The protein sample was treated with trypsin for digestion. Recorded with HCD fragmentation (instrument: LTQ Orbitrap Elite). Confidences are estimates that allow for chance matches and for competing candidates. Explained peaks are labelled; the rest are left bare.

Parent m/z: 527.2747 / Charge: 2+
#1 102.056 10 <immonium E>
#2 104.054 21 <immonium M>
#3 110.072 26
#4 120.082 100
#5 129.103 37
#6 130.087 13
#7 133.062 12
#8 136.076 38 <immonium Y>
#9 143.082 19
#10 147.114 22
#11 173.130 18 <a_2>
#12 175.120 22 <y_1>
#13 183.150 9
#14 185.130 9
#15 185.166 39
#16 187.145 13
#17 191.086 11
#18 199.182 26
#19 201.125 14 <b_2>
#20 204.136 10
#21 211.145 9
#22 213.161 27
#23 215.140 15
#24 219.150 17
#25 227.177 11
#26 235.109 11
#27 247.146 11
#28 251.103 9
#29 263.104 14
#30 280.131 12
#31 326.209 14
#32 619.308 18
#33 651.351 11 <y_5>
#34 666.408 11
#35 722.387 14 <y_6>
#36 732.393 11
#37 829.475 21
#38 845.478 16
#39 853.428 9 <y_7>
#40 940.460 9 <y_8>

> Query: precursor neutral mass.
In daltons, 1052.535, from (m/z − 1.00728) × 2.

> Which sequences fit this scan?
{"LSMAIEYAR": "99%"}

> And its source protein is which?
Small ribosomal subunit protein bS18m (CAALFM_C104370CA, Q59KY7), residues 172 to 180.

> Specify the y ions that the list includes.
y1, y5, y6, y7 and y8.

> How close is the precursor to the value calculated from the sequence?
Error +2.3 ppm vs. calculated m/z 527.2735.